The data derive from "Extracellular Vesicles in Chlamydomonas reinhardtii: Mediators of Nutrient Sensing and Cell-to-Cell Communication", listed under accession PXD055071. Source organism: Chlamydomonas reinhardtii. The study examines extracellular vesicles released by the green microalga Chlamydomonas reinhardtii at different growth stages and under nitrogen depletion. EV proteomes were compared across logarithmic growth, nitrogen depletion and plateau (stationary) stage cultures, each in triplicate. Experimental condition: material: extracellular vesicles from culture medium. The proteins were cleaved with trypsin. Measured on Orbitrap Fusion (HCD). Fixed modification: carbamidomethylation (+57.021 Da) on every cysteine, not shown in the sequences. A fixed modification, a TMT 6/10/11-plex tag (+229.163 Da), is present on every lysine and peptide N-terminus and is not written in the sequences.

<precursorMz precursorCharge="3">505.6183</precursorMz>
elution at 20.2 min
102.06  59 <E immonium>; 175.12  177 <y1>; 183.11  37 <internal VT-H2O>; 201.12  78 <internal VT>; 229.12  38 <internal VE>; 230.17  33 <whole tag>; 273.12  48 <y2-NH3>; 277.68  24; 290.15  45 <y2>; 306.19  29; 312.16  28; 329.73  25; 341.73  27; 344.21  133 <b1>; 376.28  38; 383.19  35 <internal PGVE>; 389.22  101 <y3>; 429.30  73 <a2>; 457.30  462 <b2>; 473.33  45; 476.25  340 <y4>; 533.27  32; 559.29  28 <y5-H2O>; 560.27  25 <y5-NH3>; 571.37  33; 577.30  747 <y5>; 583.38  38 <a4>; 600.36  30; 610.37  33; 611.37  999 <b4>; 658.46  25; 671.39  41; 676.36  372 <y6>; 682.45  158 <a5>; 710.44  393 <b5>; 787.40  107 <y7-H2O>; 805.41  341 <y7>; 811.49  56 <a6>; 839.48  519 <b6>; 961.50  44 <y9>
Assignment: NLPGVEVTSVDR
Confidence: 0.99
Theoretical neutral mass: 1513.8303 Da
Mass error: +1.8 ppm
Explained intensity: 93%
Cleavages seen: 11 of 11
Protein: Large ribosomal subunit protein uL4 C-terminal domain-containing protein (CHLRE_09g397697v5, A8J0I0)
Neutral mass: 1513.833 Da